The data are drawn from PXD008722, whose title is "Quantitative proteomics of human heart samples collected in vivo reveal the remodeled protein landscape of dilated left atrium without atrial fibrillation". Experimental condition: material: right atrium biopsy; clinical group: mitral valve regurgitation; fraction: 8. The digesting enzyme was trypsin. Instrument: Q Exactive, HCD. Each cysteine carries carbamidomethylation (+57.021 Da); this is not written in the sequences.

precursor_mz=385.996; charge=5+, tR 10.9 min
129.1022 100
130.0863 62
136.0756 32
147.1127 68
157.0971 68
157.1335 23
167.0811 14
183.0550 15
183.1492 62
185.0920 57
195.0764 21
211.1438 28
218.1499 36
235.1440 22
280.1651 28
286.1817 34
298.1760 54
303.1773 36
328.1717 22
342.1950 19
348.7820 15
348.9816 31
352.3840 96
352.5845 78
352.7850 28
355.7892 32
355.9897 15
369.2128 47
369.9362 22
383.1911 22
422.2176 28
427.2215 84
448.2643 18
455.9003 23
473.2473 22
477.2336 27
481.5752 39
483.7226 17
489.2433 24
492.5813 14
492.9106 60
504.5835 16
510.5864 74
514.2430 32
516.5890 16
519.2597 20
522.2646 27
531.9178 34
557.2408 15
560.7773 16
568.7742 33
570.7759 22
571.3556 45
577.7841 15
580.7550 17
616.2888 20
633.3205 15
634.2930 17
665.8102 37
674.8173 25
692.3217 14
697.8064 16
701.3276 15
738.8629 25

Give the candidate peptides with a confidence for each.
{"SPLAQM(ox)EEERREHVAK": "firm"}

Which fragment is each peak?
- y1-H2O, 129.1022
- y1-NH3, 130.0863
- y1, 147.1127
- a2, 157.0971
- b2-H2O, 167.0811
- b2, 185.0920
- y2, 218.1499
- b3-H2O, 280.1651
- b3, 298.1760
- y8(3+), 342.1950
- b4, 369.2128
- y7(2+), 448.2643
- y11(3+), 477.2336
- y10-NH3(2+), 633.3205